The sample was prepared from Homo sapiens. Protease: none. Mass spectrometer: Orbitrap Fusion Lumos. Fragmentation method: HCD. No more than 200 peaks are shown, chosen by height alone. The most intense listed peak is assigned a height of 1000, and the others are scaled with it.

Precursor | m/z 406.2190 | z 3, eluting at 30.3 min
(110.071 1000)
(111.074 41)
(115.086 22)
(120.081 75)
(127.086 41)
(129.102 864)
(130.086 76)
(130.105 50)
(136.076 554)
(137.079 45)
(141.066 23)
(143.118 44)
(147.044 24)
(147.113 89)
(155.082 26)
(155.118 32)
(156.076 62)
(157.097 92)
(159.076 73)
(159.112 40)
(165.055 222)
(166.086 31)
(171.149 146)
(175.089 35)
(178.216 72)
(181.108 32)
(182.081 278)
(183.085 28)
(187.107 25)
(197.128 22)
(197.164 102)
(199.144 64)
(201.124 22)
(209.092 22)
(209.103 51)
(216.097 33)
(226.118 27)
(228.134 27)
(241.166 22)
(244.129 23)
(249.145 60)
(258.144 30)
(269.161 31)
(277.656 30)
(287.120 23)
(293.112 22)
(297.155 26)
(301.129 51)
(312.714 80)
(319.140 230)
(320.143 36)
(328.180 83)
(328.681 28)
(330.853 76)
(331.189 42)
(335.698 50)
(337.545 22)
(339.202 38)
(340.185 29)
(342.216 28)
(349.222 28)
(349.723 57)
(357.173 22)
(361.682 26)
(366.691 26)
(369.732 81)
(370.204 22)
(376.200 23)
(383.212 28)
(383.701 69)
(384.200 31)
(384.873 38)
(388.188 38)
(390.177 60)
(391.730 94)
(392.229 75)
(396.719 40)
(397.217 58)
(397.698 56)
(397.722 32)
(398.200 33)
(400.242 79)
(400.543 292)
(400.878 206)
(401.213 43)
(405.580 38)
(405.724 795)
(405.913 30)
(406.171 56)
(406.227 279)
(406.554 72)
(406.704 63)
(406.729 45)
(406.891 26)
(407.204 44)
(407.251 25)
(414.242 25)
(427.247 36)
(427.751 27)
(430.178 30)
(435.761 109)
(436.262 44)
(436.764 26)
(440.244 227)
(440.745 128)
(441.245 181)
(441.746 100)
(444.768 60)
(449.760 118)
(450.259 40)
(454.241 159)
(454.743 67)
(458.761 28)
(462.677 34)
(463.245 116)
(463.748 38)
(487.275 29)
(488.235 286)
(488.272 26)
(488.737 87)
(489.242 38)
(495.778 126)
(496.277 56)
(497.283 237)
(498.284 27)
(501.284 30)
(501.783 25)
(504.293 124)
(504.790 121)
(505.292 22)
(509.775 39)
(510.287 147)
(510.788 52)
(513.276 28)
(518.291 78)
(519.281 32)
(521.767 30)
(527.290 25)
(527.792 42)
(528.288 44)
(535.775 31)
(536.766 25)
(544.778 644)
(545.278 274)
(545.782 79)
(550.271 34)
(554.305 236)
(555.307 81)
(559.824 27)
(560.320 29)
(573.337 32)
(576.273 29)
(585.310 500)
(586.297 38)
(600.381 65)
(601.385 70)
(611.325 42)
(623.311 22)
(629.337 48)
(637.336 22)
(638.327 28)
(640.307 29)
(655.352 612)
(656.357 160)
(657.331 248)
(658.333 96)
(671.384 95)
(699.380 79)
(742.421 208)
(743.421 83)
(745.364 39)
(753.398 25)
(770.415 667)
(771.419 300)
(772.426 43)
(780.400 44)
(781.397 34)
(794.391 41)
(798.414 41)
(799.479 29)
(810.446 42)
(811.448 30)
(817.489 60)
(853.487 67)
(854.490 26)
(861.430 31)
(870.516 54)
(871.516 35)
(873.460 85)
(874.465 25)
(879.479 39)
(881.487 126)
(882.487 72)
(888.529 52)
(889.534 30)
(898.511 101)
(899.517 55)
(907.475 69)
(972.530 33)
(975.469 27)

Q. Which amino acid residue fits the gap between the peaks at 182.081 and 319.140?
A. Gap: 137.059 | Match: histidine (H) | Residue mass: 137.059

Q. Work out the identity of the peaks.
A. 182.081 = y1; 319.140 = y2; 390.177 = y3; 576.273 = y5; 366.691 = y6++; 861.430 = y7; 975.469 = y8; 488.235 = y8++; 544.778 = y9++; 414.242 = b7++; 898.511 = b8; 449.760 = b8++; 518.291 = b9++; 301.129 = y2-H2O; 535.775 = y9-H2O++; 339.202 = b3-NH3; 810.446 = b7-NH3; 881.487 = b8-NH3; 509.775 = b9-NH3++; 870.516 = a8; 400.543 = precursor-NH3+++; 258.144 = internal-SVA; 513.276 = internal-LNER; 110.071 = immonium H; 136.076 = immonium Y; 111.074 = immonium H iso1; 137.079 = immonium Y iso1; 183.085 = y1 iso1; 320.143 = y2 iso1; 400.878 = precursor-NH3+++ iso1; 401.213 = precursor-NH3+++ iso2; 450.259 = b8++ iso1; 488.737 = y8++ iso1; 489.242 = y8++ iso2; 545.278 = y9++ iso1; 545.782 = y9++ iso2; 811.448 = b7-NH3 iso1; 871.516 = a8 iso1; 882.487 = b8-NH3 iso1; 899.517 = b8 iso1

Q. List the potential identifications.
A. KLNERSVAHY (99%)

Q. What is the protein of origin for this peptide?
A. Sesquipedalian-2 (PHETA2, Q6ICB4), residues 2 to 11.

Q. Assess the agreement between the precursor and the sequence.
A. That is an error of -0.7 ppm, since the calculated m/z is 406.2193.

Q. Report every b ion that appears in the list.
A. b7, b8 and b9.